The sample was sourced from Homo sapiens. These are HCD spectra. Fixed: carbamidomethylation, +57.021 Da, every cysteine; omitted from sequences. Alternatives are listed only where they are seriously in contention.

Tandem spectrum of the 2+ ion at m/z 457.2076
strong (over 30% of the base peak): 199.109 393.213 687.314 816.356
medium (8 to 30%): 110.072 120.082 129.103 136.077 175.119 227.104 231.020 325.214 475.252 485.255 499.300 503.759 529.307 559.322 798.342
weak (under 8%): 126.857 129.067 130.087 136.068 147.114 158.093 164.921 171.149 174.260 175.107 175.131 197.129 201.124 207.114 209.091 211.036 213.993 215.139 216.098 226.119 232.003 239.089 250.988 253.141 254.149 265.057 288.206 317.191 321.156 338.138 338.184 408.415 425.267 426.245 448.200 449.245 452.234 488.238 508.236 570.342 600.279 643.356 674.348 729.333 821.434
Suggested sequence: PESDFYR
ID confidence: firm
Mods: none
Explained intensity: 57%
Bonds covered: 6 of 6
From protein: STAGA complex 65 subunit gamma (SUPT7L, O94864)
Protein positions: 134-140
Species: Homo sapiens
Order not shown by the fragments: none
Peak labels: y5 687.314, y6 816.356, a2 199.109, y3 485.255, y1 175.119, b2 227.104, Imm-Y 136.077, y6-H2O 798.342, Imm-F 120.082, y4 600.279, y1-NH3 158.093, y2 338.184, p-H2O 2+ 448.200, y2-NH3 321.156, b2-H2O 209.091